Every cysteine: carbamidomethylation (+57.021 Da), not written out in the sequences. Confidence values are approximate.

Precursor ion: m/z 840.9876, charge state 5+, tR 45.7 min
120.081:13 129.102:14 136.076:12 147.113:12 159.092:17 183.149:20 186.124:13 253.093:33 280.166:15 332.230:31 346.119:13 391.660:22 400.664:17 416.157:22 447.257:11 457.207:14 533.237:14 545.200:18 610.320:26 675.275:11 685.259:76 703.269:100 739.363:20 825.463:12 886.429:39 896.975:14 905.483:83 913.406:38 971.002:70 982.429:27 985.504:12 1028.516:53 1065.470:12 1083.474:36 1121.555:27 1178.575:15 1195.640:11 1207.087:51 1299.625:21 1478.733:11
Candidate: DHYEGTPLSTLNDCGQGNWDMPYRPTPLVFEYN[Deamidated]GKK
Match confidence: 0.99
Calculated monoisotopic mass: 4199.8993 Da | Bond coverage: 21 of 35 | Observed mass: 4199.902 Da | Order not shown by the fragments: D1-H2, G5-T6, S9-C14, G15-Q16, P22-T26, P27-L28, G34-K35
Annotated peaks:
  120.081 immonium F
  129.102 y1-H2O
  136.076 immonium Y
  147.113 y1
  159.092 immonium W
  186.124 int GK
  253.093 b2
  332.230 y3
  346.119 int CGQ
  391.660 b7-H2O^2
  400.664 b7^2
  416.157 b3
  447.257 y4
  457.207 b8^2
  545.200 b4
  610.320 y5
  675.275 a6
  685.259 b6-H2O
  703.269 b6
  739.363 y6
  886.429 y7
  896.975 y15-NH3^2
  905.483 y15^2
  913.406 b8
  971.002 y16^2
  982.429 b9-H2O
  985.504 y8
  1028.516 y17^2
  1083.474 b10-H2O
  1121.555 y18^2
  1178.575 y19^2
  1195.640 y10
  1207.087 y20^2
  1299.625 y22^2

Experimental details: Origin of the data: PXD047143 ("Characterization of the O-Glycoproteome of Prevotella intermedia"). The sample material stems from Prevotella intermedia ATCC 25611 = DSM 20706. Conditions of this sample: strain: ATCC 25611. The digest was prepared with trypsin. MS used: Orbitrap Fusion Lumos.